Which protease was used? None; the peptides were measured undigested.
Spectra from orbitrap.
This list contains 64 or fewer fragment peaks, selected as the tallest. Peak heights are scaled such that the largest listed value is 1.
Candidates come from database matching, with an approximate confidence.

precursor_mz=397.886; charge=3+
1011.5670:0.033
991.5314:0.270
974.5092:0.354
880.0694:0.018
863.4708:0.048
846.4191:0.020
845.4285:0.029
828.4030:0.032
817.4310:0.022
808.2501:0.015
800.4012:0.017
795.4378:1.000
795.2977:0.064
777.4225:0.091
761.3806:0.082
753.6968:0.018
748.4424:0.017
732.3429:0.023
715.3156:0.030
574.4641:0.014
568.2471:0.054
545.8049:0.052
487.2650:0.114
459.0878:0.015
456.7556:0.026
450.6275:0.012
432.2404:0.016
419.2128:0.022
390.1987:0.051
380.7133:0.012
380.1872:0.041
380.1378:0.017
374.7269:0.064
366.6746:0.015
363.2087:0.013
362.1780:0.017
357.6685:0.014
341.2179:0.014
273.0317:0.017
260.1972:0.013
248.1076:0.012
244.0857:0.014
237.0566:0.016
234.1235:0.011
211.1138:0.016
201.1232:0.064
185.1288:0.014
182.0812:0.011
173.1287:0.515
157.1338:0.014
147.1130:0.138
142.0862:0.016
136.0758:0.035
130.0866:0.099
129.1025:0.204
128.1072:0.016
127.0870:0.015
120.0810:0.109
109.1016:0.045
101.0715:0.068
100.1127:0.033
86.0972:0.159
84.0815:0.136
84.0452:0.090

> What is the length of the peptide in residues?
Peptide length = 10 residues.

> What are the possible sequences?
TVQDGRQFLK - 99%

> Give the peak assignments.
84.05 [imm(Q-NH3)], 84.08 [imm(K-NH3)], 86.10 [imm(L/I)], 101.07 [imm(Q)], 120.08 [imm(F)], 129.10 [y1-H2O], 130.09 [y1-NH3], 147.11 [y1], 173.13 [a2], 201.12 [b2], 260.20 [y2], 374.73 [y6++], 432.24 [y7++], 487.27 [y8-H2O++], 545.80 [y9++], 748.44 [y6], 863.47 [y7], 974.51 [y8-NH3], 991.53 [y8]

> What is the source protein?
Phosphatidylserine synthase 2 (PTDSS2, Q9BVG9), residues 146 to 155.

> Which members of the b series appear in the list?
b2.